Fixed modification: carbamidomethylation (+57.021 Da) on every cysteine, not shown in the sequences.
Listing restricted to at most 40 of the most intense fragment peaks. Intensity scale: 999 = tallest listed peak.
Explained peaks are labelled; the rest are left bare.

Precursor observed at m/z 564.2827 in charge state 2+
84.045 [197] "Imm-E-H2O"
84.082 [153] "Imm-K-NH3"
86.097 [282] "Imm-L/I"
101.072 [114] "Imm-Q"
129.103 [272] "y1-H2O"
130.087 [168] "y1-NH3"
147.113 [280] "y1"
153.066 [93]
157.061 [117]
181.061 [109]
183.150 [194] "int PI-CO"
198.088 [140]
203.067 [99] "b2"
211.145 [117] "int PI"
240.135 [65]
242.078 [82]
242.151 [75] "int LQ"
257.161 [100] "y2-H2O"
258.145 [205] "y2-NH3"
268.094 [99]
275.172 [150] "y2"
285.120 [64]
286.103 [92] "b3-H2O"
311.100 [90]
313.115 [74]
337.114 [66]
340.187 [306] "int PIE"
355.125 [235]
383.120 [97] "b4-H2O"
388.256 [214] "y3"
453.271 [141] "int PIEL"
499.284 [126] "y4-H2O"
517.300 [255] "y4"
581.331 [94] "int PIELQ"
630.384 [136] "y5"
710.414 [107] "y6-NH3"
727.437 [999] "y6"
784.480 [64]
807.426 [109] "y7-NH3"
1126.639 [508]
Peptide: SDTN(-nh3)PIELQK
How sure: fair
Neutral mass: 1126.551 Da

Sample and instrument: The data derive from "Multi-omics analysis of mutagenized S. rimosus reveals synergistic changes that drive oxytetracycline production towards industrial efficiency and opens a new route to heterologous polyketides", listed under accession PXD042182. Organism: Streptomyces rimosus subsp. rimosus. Conditions of this sample: material: cells. Protease for the digest: trypsin. Instrument = Q Exactive HF. These are deconvoluted peaks, so an ion of higher charge, the precursor included, can appear at its 1+ m/z.